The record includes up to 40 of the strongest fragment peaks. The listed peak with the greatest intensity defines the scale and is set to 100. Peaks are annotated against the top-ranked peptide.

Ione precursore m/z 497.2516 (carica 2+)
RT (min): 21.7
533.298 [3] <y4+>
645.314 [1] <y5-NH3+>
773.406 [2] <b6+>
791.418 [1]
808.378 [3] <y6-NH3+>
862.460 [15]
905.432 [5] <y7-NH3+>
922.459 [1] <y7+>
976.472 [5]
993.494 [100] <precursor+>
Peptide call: APYERRAM 90%
Modifications: none
Chemical formula: C42H68N14O12S
Calculated monoisotopic mass: 992.4862 Da
Matched intensity: 84%
Cleavages seen: 3 of 7
Species: Homo sapiens
Order not shown by the fragments: P2-E4, A7-M8

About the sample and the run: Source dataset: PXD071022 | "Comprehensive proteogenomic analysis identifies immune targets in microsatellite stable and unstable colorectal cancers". The material is from Homo sapiens. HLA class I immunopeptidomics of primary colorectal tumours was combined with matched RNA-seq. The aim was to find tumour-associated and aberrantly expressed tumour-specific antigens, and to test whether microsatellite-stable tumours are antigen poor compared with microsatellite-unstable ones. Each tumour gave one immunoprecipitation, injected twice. Sample details: material: primary tumor tissue (colon); clinical group: colorectal signet ring cell carcinoma; extract: HLA class I peptides (W6/32 immunoprecipitation). No protease was used to prepare these peptides. The measurements were made on Orbitrap Ascend.